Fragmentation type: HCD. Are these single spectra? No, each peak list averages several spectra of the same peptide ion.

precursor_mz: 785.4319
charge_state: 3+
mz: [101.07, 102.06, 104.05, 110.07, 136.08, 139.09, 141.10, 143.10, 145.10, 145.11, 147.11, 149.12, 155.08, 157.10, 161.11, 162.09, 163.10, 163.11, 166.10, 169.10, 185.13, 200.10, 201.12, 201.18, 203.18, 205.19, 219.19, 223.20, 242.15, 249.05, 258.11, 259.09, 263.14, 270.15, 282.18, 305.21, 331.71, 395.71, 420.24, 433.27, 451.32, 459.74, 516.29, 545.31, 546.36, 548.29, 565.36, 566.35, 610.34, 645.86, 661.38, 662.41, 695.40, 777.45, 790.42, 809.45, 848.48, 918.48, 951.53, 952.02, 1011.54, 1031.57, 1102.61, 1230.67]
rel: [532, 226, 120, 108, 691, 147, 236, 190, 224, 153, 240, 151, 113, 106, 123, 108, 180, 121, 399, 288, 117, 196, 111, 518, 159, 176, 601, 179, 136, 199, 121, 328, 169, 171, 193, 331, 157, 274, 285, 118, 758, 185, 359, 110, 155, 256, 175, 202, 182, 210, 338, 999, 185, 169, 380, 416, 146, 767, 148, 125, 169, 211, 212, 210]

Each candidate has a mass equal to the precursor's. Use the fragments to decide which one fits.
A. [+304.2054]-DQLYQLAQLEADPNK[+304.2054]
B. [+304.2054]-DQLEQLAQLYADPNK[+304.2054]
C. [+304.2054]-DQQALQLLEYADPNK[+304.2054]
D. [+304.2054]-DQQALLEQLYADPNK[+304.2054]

B
How many b and y ions does each candidate match? 9 for A, 15 for B, 9 for C and 11 for D.

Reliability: 99%
Peak identities: y1 (451.32), y2 (565.36), y3 (662.41), y3++ (331.71), y4 (777.45), y5 (848.48), y6 (1011.54), b1 (420.24), b2 (548.29), b3 (661.38), b4 (790.42), b5 (918.48), b6 (1031.57), b7 (1102.61), b8 (1230.67), imm Q (101.07), imm E (102.06), imm Y (136.08), whole tag (305.21)